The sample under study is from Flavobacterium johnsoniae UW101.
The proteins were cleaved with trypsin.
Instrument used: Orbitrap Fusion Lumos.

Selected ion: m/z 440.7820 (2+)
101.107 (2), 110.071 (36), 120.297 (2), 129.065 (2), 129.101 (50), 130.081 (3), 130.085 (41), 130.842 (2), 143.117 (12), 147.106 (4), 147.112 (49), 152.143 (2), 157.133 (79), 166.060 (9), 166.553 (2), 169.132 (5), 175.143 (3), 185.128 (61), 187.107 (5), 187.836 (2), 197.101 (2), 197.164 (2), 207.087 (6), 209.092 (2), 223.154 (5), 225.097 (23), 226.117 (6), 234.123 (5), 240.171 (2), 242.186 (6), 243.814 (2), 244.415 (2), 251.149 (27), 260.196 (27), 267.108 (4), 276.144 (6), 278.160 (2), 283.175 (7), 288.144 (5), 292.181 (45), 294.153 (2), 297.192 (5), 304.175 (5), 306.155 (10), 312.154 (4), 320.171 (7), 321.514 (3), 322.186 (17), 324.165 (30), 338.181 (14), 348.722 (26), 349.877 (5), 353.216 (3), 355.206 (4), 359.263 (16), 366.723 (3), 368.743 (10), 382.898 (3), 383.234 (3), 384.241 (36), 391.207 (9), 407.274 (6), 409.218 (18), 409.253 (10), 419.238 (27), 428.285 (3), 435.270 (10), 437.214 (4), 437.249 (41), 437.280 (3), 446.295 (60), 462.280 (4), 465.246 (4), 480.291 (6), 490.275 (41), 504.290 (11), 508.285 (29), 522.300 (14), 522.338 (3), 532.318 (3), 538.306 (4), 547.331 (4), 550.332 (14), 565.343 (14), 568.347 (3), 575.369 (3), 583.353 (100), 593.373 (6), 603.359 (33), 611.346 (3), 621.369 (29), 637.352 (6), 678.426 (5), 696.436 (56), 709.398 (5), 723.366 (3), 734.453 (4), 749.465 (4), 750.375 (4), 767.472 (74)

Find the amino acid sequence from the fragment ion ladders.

A neutral mass of 879.549 Da follows from the precursor at m/z 440.7820 with charge 2+.

Reading from the C-terminal end, the y series starts at water plus a proton (19.018):
y1 147.112: +128.094 = K
y2 260.196: +113.084 = L/I
y3 359.263: +99.067 = V
y4 446.295: +87.032 = S
y5 583.353: +137.058 = H
y6 696.436: +113.083 = L/I
y7 767.472: +71.036 = A
Delta mass, final y ion to intact peptide (MH+): 113.08 = L/I

Series: b; read from: N-terminus; start: a proton (1.007):
b2 185.128: +184.121 = possibly A + L/I
b4 435.270: +250.142 = possibly H + L/I
b5 522.300: +87.030 = S
b6 621.369: +99.069 = V
b7 734.453: +113.084 = L/I
Whole peptide (MH+, less water) minus the last b ion: 128.09 = K

This spectrum was matched to IAIHSVIK, which has a computed mass of 879.554 Da. These steps cannot tell L from I.

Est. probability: 99%
Marked peaks: 101.107 -> immonium K, 110.071 -> immonium H, 129.101 -> y1-H2O, 130.085 -> y1-NH3, 147.112 -> y1, 157.133 -> a2, 185.128 -> b2, 187.107 -> SV internal, 197.101 -> HS-CO internal, 207.087 -> HS-H2O internal, 223.154 -> IH-CO internal, 225.097 -> HS internal, 242.186 -> y2-H2O, 251.149 -> IH internal, 260.196 -> y2, 283.175 -> y5-H2O 2+, 292.181 -> y5 2+, 306.155 -> HSV-H2O internal, 320.171 -> IHS-H2O internal, 322.186 -> AIH internal, 324.165 -> HSV internal, 338.181 -> IHS internal, 348.722 -> y6 2+, 359.263 -> y3, 384.241 -> y7 2+, 407.274 -> a4, 409.218 -> AIHS internal, 428.285 -> y4-H2O, 435.270 -> b4, 437.249 -> IHSV internal, 446.295 -> y4, 504.290 -> b5-H2O, 522.300 -> b5, 565.343 -> y5-H2O, 583.353 -> y5, 593.373 -> a6, 603.359 -> b6-H2O, 621.369 -> b6, 678.426 -> y6-H2O, 696.436 -> y6, 734.453 -> b7, 749.465 -> y7-H2O, 767.472 -> y7